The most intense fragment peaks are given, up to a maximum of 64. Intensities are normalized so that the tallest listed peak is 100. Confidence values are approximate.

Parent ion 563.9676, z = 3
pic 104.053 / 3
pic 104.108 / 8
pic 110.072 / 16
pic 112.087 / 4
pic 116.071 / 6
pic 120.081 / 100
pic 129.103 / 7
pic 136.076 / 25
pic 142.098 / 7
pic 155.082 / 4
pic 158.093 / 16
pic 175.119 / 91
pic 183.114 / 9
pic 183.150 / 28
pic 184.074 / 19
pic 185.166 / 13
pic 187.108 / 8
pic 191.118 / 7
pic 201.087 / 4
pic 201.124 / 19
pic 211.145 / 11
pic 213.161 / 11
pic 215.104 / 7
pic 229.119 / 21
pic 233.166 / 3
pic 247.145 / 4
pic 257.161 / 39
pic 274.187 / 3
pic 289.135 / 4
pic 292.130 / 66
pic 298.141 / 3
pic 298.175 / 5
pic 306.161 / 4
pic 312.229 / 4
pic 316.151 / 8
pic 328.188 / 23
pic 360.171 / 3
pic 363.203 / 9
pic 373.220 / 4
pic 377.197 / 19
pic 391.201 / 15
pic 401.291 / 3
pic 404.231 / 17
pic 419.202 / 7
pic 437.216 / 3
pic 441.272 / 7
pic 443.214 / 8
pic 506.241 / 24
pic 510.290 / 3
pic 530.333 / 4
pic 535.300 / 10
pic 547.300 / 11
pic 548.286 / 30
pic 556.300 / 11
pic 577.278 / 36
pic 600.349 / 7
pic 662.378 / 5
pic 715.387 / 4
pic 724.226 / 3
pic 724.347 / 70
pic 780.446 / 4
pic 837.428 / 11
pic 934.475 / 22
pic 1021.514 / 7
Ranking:
1. LDVLDISPIFAEAMR (confident)
Modifications: none; Chemical formula: C76H124N18O23S; Calculated monoisotopic mass: 1688.8807 Da; Error: +0.1 ppm; Matched intensity: 60%; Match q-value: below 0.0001; Stretches of unproven order: L1-D2, S7-P8
Peak annotations: 104.053 (imm(M)); 112.087 (imm(R-NH3)); 120.081 (imm(F)); 158.093 (y1-NH3); 175.119 (y1); 183.150 (int. PI-CO); 185.166 (int. VL-CO); 187.108 (int. DV-CO); 201.087 (int. AE); 201.124 (a2); 211.145 (int. PI); 213.161 (int. VL); 215.104 (int. DV); 229.119 (b2); 289.135 (y2-NH3); 298.141 (int. DIS-H2O); 298.175 (int. ISP); 306.161 (y2); 316.151 (int. DIS); 328.188 (b3); 360.171 (y3-NH3); 377.197 (y3); 441.272 (b4); 443.214 (int. DVLD); 506.241 (y4); 556.300 (b5); 577.278 (y5); 724.347 (y6); 837.428 (y7); 1021.514 (y9)

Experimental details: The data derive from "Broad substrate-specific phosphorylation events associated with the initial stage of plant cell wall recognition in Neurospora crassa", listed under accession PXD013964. Sample origin: Neurospora crassa. Sample details: strain: FGSC 2489; genotype: wild type; medium: Vogel's salts, pre-grown on 2% sucrose; treatment: cellobiose; dose: 0.5%; time: 2 minute. Digestion protease: trypsin. The instrument in this experiment was Q Exactive.